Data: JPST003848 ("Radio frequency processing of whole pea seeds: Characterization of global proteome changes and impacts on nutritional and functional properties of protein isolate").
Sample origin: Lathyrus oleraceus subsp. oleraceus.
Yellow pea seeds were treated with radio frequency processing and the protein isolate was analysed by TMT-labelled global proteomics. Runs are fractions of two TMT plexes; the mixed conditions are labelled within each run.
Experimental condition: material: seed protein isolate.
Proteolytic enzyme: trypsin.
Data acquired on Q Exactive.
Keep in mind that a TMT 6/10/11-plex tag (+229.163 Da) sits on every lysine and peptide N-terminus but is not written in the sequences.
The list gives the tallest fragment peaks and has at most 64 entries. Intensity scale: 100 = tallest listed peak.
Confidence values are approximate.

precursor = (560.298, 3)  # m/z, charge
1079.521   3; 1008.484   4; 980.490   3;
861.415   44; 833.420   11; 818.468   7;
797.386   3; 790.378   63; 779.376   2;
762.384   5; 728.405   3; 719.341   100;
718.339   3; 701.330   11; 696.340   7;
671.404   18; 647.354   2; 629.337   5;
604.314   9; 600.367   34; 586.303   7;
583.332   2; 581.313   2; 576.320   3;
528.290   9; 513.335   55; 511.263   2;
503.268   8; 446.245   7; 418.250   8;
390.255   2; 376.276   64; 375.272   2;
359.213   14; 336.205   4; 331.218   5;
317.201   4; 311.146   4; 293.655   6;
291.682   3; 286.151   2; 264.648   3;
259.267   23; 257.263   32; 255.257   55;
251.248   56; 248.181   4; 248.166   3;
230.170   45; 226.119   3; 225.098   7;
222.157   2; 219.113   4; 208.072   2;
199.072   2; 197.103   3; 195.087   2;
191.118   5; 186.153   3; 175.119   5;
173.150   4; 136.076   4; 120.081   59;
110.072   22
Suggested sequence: ESGTDAAFASHK
Estimated probability: 0.99
Molecular formula: C67[13C]8H117N17[15N]2O24 | Monoisotopic mass: 1677.8728 Da | Bond coverage: 11 of 11
Assigned peaks: 376.276 (y1), 513.335 (y2), 600.367 (y3), 671.404 (y4), 336.205 (y4++), 818.468 (y5), 359.213 (b1), 446.245 (b2), 503.268 (b3), 604.314 (b4), 719.341 (b5), 790.378 (b6), 861.415 (b7), 1008.484 (b8), 1079.521 (b9), 291.682 (y3-H2O++), 586.303 (b4-H2O), 701.330 (b5-H2O), 331.218 (a1), 418.250 (a2), 576.320 (a4), 762.384 (a6), 833.420 (a7), 980.490 (a8), 191.118 (int AF-CO), 197.103 (int SH-CO), 219.113 (int AF), 225.098 (int SH), 110.072 (immonium H), 120.081 (immonium F), 230.170 (cleaved tag)